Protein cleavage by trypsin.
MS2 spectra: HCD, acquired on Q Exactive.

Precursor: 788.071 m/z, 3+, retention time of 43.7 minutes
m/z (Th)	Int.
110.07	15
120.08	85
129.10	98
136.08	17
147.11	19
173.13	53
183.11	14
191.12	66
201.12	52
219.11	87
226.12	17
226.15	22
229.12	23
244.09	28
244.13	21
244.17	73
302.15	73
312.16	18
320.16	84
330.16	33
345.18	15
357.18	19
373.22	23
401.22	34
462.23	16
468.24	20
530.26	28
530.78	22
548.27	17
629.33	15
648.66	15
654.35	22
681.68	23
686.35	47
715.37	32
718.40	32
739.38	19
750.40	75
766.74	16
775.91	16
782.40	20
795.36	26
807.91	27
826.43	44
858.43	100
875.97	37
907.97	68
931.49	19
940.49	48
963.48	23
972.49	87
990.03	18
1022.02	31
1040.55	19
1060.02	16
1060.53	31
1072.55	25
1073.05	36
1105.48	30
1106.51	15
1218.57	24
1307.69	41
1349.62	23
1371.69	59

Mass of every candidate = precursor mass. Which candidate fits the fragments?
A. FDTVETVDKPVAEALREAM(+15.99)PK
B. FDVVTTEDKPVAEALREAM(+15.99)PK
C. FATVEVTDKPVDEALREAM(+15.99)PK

Answer: C, FATVEVTDKPVDEALREAM(+15.99)PK. b and y ions matched: 7 for A, 7 for B and 18 for C.

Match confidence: 99%
Matched peaks: 120.08 (imm. F), 129.10 (y1-H2O), 147.11 (y1), 173.13 (internal-TV-CO), 183.11 (internal-TV-H2O), 191.12 (a2), 201.12 (internal-TV), 219.11 (b2), 226.15 (y2-H2O), 229.12 (internal-VE), 244.13 (internal-DK), 244.17 (y2), 302.15 (b3-H2O), 312.16 (internal-PVD), 320.16 (b3), 330.16 (internal-TVE), 345.18 (internal-TDK), 401.22 (b4-H2O), 462.23 (y4), 530.26 (b5-H2O), 530.78 (y9 2+), 548.27 (b5), 629.33 (b6-H2O), 654.35 (y12-CH4SO 2+), 681.68 (y18 3+), 686.35 (y12 2+), 715.37 (y19 3+), 718.40 (y13-CH4SO 2+), 750.40 (y13 2+), 766.74 (precursor-CH4SO 3+), 775.91 (y14-CH4SO 2+), 782.40 (precursor-NH3 3+), 807.91 (y14 2+), 826.43 (y15-CH4SO 2+), 858.43 (y15 2+), 875.97 (y16-CH4SO 2+), 907.97 (y16 2+), 940.49 (y17-CH4SO 2+), 963.48 (y17-H2O 2+), 972.49 (y17 2+), 1022.02 (y18 2+), 1040.55 (y19-CH4SO 2+), 1060.02 (b19 2+), 1060.53 (y9), 1072.55 (y19 2+), 1073.05 (y19 2+ isotope), 1307.69 (y12-CH4SO), 1371.69 (y12)